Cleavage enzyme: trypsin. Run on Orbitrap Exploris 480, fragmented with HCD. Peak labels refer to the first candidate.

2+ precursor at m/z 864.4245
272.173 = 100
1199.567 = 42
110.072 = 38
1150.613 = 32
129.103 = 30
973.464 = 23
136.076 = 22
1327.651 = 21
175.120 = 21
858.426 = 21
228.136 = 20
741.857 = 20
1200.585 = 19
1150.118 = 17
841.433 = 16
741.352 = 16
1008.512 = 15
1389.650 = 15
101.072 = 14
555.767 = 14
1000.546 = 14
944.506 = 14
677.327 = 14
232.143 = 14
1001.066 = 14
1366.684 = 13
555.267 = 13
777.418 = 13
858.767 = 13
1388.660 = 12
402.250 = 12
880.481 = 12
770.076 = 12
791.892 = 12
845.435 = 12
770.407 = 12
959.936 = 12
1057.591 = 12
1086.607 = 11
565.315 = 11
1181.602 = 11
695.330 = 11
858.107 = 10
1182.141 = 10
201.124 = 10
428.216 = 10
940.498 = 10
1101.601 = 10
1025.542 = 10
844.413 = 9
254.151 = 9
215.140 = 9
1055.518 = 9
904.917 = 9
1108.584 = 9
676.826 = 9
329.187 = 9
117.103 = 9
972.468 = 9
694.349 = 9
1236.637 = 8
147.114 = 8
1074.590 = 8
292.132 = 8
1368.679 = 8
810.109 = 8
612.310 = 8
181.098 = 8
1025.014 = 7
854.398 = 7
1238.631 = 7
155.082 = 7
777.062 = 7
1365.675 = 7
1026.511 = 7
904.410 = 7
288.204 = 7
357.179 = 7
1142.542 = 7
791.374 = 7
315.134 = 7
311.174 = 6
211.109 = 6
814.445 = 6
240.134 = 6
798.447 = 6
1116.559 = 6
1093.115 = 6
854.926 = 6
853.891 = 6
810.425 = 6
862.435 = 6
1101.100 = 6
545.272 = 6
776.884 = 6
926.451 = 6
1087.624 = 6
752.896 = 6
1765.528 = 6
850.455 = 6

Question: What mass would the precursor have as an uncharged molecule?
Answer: It comes to 1726.834 Da, via (m/z − 1.00728) × 2.

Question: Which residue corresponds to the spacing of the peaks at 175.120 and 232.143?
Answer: Gap 57.023: glycine (G), residue mass 57.021.

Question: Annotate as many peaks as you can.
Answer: 175.120: y1, 232.143: y2, 402.250: y4, 565.315: y5, 694.349: y6, 841.433: y7, 940.498: y8, 1055.518: y9, 1142.542: y10, 1199.567: y11, 1327.651: y12, 201.124: b2, 677.327: y6-NH3, 254.151: b3-H2O, 101.072: imm Q, 136.076: imm Y

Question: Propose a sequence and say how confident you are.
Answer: VTAEQGSDVFEYAVGR
ID confidence: firm

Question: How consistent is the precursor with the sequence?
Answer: The theoretical m/z is 864.4154, which gives an error of +10.5 ppm.

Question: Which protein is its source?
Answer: 4Fe-4S binding domain protein (DEACI_1495, A0A8S0VX41), residues 30 to 45.